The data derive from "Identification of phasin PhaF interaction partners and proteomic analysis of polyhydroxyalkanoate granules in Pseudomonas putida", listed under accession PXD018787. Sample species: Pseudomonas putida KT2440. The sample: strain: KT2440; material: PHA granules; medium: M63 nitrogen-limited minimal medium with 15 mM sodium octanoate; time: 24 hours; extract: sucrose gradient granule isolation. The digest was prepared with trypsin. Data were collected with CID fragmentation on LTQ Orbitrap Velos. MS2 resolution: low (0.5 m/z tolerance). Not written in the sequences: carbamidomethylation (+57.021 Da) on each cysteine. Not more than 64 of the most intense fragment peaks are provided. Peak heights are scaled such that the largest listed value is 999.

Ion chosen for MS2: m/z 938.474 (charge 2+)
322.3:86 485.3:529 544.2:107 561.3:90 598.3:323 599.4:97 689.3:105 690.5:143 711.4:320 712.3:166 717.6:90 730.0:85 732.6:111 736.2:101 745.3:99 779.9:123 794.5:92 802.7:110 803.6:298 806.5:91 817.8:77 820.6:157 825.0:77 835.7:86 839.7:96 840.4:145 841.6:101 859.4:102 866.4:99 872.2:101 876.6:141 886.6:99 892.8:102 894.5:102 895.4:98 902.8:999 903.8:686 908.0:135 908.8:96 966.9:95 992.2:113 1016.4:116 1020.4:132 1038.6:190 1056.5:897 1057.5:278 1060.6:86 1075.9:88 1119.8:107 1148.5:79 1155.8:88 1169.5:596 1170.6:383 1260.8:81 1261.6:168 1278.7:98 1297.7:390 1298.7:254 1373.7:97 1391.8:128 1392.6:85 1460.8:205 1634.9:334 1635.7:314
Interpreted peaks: y2 at 322.3, y3 at 485.3, y4 at 598.3, y5 at 711.4, y6 at 840.4, y8 at 1056.5, y9 at 1169.5, y10 at 1297.7, y11 at 1460.8, y13 at 1634.9, y13^2 at 817.8, b7 at 820.6, b11 at 1278.7, b12 at 1391.8, y8-H2O at 1038.6, b5-H2O at 561.3, b6-H2O at 689.3, b6-NH3 at 690.5, b10-NH3 at 1148.5, b11-NH3 at 1261.6, b12-H2O at 1373.7, y4 isotope at 599.4, y5 isotope at 712.3, y6 isotope at 841.6, y8 isotope at 1057.5, y9 isotope at 1170.6, y10 isotope at 1298.7, b12 isotope at 1392.6, y13 isotope at 1635.7
Ranking:
* QISSYQIESELLYFR, probability 99%
Intensity explained: 57%
Source protein: Glycosyl transferase (PP_3135, Q88I66)
Residues: 243-257
Precursor neutral mass: 1874.933 Da